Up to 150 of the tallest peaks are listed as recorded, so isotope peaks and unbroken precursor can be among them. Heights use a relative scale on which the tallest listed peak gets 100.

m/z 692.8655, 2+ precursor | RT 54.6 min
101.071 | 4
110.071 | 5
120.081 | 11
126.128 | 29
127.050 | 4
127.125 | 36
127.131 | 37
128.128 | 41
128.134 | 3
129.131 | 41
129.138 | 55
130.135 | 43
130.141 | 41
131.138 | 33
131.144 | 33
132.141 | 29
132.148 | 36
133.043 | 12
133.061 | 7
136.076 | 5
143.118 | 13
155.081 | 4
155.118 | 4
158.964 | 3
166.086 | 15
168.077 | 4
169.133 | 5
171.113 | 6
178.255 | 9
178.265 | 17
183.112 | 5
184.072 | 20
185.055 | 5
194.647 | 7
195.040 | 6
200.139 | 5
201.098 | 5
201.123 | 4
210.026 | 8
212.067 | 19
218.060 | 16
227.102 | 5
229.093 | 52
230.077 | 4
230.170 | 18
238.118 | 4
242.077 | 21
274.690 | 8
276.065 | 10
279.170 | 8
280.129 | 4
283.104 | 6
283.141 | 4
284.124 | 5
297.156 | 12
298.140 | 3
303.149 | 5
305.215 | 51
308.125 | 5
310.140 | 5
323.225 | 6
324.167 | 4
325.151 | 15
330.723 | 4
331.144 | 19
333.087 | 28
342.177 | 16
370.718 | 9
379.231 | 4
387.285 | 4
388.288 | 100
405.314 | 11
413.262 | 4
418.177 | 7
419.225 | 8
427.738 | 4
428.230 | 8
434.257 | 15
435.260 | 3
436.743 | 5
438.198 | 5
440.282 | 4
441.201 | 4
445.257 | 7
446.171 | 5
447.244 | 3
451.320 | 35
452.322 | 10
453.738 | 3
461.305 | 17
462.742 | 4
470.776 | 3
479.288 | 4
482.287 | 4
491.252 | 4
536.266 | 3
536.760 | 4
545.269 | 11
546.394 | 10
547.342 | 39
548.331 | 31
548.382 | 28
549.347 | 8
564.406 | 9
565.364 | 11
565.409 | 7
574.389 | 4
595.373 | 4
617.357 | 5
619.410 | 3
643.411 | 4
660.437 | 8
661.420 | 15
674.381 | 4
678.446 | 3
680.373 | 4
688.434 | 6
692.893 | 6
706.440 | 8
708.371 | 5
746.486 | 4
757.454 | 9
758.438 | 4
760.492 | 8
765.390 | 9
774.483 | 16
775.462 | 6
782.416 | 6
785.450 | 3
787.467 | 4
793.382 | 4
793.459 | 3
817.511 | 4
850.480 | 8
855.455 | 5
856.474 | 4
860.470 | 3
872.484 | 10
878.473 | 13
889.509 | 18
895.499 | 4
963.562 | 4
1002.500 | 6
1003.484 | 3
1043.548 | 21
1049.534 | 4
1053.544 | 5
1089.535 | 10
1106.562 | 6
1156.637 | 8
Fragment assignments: y1 +F 166.09; y2 +L 279.17; y6 1043.55; y7 +L 1156.64; b2 +NN 229.09; b3 +L 342.18; b4 +K[TMTpro] 774.48; b5 +D 889.51; b5 2+ 445.26; b6 +C[Carbamidomethyl] 1049.53; b7 +G 1106.56; b2-NH3 212.07; b3-H2O 324.17; b3-NH3 325.15; b4-NH3 757.45; b4-NH3 2+ 379.23; b5-NH3 872.48; b5-NH3 2+ 436.74; b7-NH3 1089.54; b7-NH3 2+ 545.27; a2 201.10; a4 746.49; internal-C[Carbamidomethyl]GL 331.14; internal-DC[Carbamidomethyl]G 333.09; internal-DC[Carbamidomethyl]GL 446.17; internal-NLK[TMTpro] 660.44; internal-LK[TMTpro]D 661.42; internal-K[TMTpro]DC[Carbamidomethyl] 708.37; internal-K[TMTpro]DC[Carbamidomethyl]G 765.39; internal-NLK[TMTpro]D 775.46; immonium F 120.08; immonium C(cam) 133.04; intact tag 305.22; tag reporter 126.13; tag reporter 127.13; tag reporter 127.13; tag reporter 128.13; tag reporter 128.13; tag reporter 129.13; tag reporter 129.14; tag reporter 130.14; tag reporter 130.14; tag reporter 131.14; tag reporter 131.14; tag reporter 132.14; tag reporter 132.15
Assignment: NNLK[TMTpro]DC[Carbamidomethyl]GLF (very strong)
Theoretical neutral mass: 1383.7141 Da; Share of listed intensity explained: 51%; Cleavages seen: 7 of 8; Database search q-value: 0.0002; Neutral mass: 1383.716 Da

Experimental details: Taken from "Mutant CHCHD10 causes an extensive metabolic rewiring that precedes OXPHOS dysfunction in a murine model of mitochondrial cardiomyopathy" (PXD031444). The origin of the sample is Mus musculus. Sample details: material: heart. Digest: trypsin. Setup: Orbitrap Fusion Lumos, HCD.